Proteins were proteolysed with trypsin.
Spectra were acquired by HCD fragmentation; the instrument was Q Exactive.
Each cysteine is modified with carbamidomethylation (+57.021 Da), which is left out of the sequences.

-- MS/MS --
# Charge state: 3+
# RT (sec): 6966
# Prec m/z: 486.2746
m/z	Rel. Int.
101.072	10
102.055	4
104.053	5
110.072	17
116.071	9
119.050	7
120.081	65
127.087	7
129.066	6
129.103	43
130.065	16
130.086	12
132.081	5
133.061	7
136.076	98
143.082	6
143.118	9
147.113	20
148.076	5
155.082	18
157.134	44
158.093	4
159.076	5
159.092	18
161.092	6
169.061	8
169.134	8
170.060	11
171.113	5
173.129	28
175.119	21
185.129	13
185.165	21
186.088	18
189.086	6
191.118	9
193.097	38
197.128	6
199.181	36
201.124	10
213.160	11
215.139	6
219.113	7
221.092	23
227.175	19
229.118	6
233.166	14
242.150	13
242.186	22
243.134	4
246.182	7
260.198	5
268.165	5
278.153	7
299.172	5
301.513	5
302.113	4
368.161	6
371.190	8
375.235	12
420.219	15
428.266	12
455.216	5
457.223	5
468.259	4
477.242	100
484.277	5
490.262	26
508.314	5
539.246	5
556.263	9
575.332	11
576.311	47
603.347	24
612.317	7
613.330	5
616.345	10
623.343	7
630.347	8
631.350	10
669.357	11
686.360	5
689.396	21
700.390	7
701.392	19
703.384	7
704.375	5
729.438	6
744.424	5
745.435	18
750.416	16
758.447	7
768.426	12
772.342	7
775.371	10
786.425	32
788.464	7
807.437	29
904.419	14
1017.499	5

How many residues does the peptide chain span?
The peptide is 14 residues long.

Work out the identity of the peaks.
477.242 (y5+) | 576.311 (y6+) | 689.396 (y7+) | 175.119 (y1+) | 186.088 (b2+) | 750.416 (b7-H2O+) | 420.219 (y4+) | 768.426 (b7+) | 669.357 (b6+) | 101.072 (Q immonium) | 371.190 (int. IQE) | 169.061 (b2-NH3+) | 788.464 (y8+) | 299.172 (b3+) | 484.277 (int. IQEI) | 539.246 (b5-NH3+) | 158.093 (a2+) | 102.055 (E immonium)

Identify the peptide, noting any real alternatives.
GQIQEIVLVGGSTR
ID confidence: 0.99
Runners-up: none